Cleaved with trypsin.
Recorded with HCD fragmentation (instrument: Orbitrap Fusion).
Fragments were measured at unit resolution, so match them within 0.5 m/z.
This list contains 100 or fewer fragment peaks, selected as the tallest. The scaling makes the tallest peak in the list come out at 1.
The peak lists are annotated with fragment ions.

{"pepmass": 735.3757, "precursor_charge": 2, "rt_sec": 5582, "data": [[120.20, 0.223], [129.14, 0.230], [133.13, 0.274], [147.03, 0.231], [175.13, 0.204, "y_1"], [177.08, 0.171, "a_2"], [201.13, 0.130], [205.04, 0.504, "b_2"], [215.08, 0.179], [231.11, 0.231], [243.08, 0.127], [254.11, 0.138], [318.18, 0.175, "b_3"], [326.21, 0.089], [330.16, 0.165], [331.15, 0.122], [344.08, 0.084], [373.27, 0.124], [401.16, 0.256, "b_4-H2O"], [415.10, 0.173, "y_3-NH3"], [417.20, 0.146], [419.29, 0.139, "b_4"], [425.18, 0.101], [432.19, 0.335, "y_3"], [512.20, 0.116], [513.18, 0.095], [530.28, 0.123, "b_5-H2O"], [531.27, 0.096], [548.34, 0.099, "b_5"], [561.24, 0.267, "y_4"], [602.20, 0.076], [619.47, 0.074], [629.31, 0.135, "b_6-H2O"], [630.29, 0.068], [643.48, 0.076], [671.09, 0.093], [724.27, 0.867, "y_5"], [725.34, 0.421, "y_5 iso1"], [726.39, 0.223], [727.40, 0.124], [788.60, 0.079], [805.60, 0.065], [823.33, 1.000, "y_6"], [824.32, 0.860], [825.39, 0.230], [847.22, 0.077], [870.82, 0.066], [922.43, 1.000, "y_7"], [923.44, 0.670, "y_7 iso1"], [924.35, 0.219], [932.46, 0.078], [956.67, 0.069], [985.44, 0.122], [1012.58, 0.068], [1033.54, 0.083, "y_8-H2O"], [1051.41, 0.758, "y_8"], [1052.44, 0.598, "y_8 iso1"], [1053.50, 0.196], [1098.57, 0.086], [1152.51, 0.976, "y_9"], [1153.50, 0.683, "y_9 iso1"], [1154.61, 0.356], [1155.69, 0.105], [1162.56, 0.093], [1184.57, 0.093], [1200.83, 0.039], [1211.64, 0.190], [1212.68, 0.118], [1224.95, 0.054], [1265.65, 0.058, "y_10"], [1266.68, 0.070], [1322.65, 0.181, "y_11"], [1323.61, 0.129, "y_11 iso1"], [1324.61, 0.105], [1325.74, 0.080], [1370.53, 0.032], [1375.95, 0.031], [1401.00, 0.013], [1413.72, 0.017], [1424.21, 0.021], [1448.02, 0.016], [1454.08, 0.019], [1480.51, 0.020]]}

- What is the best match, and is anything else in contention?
  FGLTEVVYEWAR (confidence 0.99)